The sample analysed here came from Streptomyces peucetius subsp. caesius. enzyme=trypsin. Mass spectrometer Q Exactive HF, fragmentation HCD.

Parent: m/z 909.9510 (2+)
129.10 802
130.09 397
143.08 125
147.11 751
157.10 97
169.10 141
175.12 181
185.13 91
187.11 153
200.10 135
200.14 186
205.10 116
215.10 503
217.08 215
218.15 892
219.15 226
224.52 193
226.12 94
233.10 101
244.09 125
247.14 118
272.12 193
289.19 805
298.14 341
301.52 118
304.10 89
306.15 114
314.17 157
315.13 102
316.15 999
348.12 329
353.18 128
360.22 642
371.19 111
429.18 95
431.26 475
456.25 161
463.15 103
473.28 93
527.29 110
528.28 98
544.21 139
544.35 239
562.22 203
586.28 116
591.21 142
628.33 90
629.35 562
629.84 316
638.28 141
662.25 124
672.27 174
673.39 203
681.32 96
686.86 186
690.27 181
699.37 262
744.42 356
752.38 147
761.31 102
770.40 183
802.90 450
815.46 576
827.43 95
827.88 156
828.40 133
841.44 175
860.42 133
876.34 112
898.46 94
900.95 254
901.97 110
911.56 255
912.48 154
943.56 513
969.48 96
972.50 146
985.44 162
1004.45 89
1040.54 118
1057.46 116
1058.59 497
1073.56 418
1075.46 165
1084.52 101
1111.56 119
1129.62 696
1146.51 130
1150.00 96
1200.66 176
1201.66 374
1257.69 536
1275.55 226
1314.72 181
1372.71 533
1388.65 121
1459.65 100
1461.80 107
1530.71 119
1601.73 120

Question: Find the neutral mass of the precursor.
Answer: Multiplying (m/z − 1.00728) by 2 gives a neutral mass of 1817.887 Da.

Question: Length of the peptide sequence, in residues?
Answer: It contains 19 residues.

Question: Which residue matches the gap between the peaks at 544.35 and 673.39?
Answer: Here the gap is 129.04, a match for glutamate (E) with its residue mass of 129.04.

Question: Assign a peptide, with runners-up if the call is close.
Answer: VDTMDGAADKAAELAAAAK (prob. 99%)

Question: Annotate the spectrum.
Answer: [(129.10, "y1-H2O"), (130.09, "y1-NH3"), (143.08, "internal-AA"), (147.11, "y1"), (185.13, "internal-LA"), (187.11, "a2"), (200.10, "internal-GAA"), (200.14, "y2-H2O"), (205.10, "internal-TM-CO"), (215.10, "b2"), (217.08, "internal-DT"), (218.15, "y2"), (219.15, "y2 13C"), (233.10, "internal-TM"), (244.09, "internal-DGA"), (272.12, "internal-AAE"), (289.19, "y3"), (298.14, "b3-H2O"), (304.10, "internal-MDG"), (314.17, "internal-AEL"), (315.13, "internal-DGAA"), (316.15, "b3"), (348.12, "internal-DTM"), (360.22, "y4"), (429.18, "b4-H2O"), (431.26, "y5"), (463.15, "internal-DTMD"), (544.21, "b5-H2O"), (544.35, "y6"), (562.22, "b5"), (629.35, "y14 2+"), (638.28, "b13 2+"), (672.27, "b7-H2O"), (673.39, "y7"), (686.86, "y15 2+"), (690.27, "b7"), (744.42, "y8"), (752.38, "y16 2+"), (761.31, "b8"), (802.90, "y17 2+"), (815.46, "y9"), (860.42, "y18 2+"), (876.34, "b9"), (900.95, "prec-H2O 2+"), (943.56, "y10"), (1057.46, "b11-H2O"), (1058.59, "y11"), (1075.46, "b11"), (1129.62, "y12"), (1146.51, "b12"), (1200.66, "y13"), (1257.69, "y14"), (1275.55, "b13"), (1372.71, "y15"), (1388.65, "b14"), (1530.71, "b16")]